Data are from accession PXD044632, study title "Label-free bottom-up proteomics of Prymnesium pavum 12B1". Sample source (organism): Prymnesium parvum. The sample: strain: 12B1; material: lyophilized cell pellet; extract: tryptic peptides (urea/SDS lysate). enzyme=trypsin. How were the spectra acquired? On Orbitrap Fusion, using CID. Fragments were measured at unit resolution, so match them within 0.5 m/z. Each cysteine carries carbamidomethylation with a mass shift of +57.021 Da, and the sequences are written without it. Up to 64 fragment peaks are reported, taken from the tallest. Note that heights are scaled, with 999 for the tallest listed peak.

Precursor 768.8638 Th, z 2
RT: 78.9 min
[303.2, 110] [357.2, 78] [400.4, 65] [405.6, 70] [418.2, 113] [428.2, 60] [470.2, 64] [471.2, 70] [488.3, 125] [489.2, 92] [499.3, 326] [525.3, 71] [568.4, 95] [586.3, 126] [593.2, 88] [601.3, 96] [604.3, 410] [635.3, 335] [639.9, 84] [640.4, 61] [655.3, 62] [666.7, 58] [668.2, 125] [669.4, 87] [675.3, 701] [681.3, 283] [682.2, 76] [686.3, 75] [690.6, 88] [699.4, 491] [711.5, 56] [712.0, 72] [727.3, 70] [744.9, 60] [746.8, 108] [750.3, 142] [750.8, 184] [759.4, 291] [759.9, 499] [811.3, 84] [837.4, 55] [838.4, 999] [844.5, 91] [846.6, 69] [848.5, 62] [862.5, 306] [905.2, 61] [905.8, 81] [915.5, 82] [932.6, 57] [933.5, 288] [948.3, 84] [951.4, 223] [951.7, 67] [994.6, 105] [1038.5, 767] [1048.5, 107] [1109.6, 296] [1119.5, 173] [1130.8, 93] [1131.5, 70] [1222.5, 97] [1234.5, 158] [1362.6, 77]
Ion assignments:
303.2 → y3 +GAR
418.2 → y4 +D
489.2 → y5 +A
604.3 → y6 +D
675.3 → y7 +A
838.4 → y8 +Y
951.4 → y9 +L
1038.5 → y10 +S
1109.6 → y11 +A
1222.5 → y12 +L
428.2 → b4
499.3 → b5 +A
586.3 → b6 +S
699.4 → b7 +L
862.5 → b8 +Y
933.5 → b9 +A
1048.5 → b10 +D
1119.5 → b11 +A
1234.5 → b12 +D
1362.6 → b14 +GA
568.4 → b6-H2O
844.5 → b8-H2O
915.5 → b9-H2O
759.9 → precursor-H2O²⁺
Best match: GEQLASLYADADGAR
Posterior probability: 99%
Calculated mass: 1535.7216 Da
Error: -5.6 ppm
Explained intensity: 63%
Bond coverage: 11 of 14
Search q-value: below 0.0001
Order not fixed by the main ion series: G1-Q3, G13-A14